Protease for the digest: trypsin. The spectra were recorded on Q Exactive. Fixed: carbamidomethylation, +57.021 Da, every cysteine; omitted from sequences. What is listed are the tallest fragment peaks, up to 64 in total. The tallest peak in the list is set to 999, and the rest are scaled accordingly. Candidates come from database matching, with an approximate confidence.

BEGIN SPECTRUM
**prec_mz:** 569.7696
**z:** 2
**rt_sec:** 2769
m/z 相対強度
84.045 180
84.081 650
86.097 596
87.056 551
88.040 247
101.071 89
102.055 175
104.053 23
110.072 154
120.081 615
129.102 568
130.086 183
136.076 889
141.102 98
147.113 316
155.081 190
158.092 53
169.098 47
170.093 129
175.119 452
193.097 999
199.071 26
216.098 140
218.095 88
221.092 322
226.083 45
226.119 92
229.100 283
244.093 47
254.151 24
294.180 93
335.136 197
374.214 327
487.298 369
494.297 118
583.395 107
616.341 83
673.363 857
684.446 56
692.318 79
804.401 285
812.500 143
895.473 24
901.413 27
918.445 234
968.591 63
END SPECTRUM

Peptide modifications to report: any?
None to report.

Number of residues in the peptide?
11 residues in total.

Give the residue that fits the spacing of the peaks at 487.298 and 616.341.
Delta = 129.043; match: glutamate (E) (residue mass 129.043).

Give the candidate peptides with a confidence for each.
GYNMGELGAAR (99%)

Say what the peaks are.
175.119 (y1+), 374.214 (y4+), 487.298 (y5+), 616.341 (y6+), 673.363 (y7+), 804.401 (y8+), 918.445 (y9+), 221.092 (b2+), 335.136 (b3+), 158.092 (y1-NH3+), 901.413 (y9-NH3+), 193.097 (a2+), 84.045 (imm. E-H2O), 86.097 (imm. L/I), 87.056 (imm. N), 102.055 (imm. E), 104.053 (imm. M), 136.076 (imm. Y)